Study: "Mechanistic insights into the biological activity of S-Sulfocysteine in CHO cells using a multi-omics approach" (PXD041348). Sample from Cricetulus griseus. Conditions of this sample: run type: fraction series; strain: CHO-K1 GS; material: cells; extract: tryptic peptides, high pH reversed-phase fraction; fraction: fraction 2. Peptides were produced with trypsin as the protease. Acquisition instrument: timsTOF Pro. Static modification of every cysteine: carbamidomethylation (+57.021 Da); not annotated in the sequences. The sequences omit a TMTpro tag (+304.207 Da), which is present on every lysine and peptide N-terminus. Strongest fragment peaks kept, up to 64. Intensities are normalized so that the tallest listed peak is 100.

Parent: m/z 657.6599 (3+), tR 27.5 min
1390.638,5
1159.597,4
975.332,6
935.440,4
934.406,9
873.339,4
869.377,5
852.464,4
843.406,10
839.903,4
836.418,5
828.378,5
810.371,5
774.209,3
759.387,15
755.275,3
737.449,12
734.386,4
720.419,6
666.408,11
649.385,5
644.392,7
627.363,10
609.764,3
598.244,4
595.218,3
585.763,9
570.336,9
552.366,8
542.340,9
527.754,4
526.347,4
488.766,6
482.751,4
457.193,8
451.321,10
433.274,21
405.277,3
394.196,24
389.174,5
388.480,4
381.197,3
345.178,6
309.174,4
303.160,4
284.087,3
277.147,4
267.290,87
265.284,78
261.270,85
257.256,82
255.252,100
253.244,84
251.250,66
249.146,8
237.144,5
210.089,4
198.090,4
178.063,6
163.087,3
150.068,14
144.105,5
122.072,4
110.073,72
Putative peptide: QHGCM[+15.9949]ANDANTK, probability 99%
Molecular formula: C67[13C]14H133N21[15N]4O27S2
Intensity explained: 21%
Backbone bonds with an ion: 10 of 11
Interpreted peaks: 110.073 imm. H; 394.196 b(4)++; 405.277 a(1); 433.274 b(1); 451.321 y(1); 542.340 a(2); 552.366 y(2); 570.336 b(2); 627.363 b(3); 649.385 y(3)-NH3; 666.408 y(3); 720.419 y(4)-NH3; 737.449 y(4); 852.464 y(5); 934.406 b(5)